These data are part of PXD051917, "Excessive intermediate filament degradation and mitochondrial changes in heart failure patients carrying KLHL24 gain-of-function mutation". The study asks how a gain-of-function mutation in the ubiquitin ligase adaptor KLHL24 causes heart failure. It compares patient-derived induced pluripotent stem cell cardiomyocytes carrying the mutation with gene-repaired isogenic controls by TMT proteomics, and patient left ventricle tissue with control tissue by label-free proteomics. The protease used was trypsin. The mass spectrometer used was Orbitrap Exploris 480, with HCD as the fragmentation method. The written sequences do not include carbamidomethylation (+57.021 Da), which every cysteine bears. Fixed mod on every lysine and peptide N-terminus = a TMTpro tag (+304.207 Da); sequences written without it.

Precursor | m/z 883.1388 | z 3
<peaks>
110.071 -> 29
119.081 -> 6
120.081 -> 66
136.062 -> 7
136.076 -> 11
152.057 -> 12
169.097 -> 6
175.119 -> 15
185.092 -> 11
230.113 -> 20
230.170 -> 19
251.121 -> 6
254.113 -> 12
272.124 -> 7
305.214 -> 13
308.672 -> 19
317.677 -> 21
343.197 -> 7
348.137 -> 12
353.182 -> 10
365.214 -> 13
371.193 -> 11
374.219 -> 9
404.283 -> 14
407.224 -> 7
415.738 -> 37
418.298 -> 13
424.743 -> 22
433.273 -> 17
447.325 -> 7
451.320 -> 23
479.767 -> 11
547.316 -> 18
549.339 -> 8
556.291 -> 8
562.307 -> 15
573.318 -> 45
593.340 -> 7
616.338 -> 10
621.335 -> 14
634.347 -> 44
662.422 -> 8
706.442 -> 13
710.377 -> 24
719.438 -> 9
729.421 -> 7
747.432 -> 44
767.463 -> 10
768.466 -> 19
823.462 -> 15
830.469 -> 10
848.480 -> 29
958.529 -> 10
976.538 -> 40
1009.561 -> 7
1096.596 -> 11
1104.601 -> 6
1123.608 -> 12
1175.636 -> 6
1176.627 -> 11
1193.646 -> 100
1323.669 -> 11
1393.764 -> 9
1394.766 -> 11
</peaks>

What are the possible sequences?
- QNSLTQFMSIPSSVIHPAMVR, 0.99

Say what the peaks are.
y1 (175.119), y5 (573.318), y6 (710.377), y7 (823.462), y9 (1009.561), y10 (1096.596), y11 (1193.646), y13 (1393.764), b1 (433.273), b2 (547.316), b3 (634.347), b4 (747.432), b5 (848.480), b6 (976.538), b7 (1123.608), y5-NH3 (556.291), y11-H2O (1175.636), y11-NH3 (1176.627), b3-H2O (616.338), b4-H2O (729.421), b5-H2O (830.469), b6-H2O (958.529), b9-H2O (1323.669), a4 (719.438), int(PA) (169.097), int(PS) (185.092), int(TQ) (230.113), int(PSS-H2O) (254.113), int(PSS) (272.124), int(LTQ) (343.197), int(PSSV) (371.193), int(PSSVIH) (621.335), imm. H (110.071), imm. F (120.081), intact tag (305.214), y13 M+1 (1394.766)

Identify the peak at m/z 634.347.
The ion at m/z 634.347 is b3, corresponding to the first 3 residues (QNS), charge 1+.

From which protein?
Translation initiation factor eIF2B subunit delta (EIF2B4, Q9UI10), residues 189 to 209.

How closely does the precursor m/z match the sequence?
The calculated m/z equals 883.1388; accordingly, the error equals 0.0 ppm.